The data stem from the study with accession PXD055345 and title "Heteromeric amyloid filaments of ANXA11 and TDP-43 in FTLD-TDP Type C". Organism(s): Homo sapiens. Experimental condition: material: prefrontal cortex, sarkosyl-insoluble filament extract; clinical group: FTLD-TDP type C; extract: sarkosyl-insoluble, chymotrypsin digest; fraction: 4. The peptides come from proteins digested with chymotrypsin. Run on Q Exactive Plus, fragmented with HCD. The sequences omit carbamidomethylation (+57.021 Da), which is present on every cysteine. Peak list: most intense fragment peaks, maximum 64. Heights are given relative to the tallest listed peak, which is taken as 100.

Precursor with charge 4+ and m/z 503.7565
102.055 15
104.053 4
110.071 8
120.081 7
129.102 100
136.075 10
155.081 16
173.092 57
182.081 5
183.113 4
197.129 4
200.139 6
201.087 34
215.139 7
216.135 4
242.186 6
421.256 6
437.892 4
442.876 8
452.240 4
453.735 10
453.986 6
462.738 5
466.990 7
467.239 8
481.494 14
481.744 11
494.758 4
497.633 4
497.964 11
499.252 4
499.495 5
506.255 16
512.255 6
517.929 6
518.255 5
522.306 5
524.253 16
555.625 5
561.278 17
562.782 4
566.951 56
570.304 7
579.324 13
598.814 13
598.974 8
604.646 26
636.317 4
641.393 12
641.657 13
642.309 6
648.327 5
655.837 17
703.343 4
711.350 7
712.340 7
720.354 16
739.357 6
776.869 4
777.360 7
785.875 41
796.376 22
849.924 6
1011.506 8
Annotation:
* 421.256 = y3
* 522.306 = y4
* 579.324 = y5
* 739.357 = y6
* 796.376 = y7
* 462.738 = y8(2+)
* 1011.506 = y9
* 506.255 = y9(2+)
* 570.304 = y10(2+)
* 598.814 = y11(2+)
* 655.837 = y12(2+)
* 720.354 = y13(2+)
* 785.875 = y14(2+)
* 524.253 = y14(3+)
* 849.924 = y15(2+)
* 566.951 = y15(3+)
* 604.646 = y16(3+)
* 201.087 = b2
* 453.735 = y8-H2O(2+)
* 711.350 = y13-H2O(2+)
* 776.869 = y14-H2O(2+)
* 777.360 = y14-NH3(2+)
* 173.092 = a2
* 499.252 = precursor-H2O(4+)
* 499.495 = precursor-NH3(4+)
* 216.135 = internal KS
* 242.186 = internal IK
* 102.055 = immonium E
* 104.053 = immonium M
* 120.081 = immonium F
Match: AEIKMENGKSKGCGTVRF
Assignment confidence: confident
PTMs: only the fixed ones
Chemical formula: C84H142N26O27S2
Calculated monoisotopic mass: 2010.9979 Da
Precursor mass error: -0.5 ppm
Explained intensity: 56%
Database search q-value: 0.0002
Source protein: Myelin expression factor 2 (MYEF2, Q9P2K5)
Neutral mass: 2010.997 Da
Order not fixed by the main ion series: A1-E2, V16-F18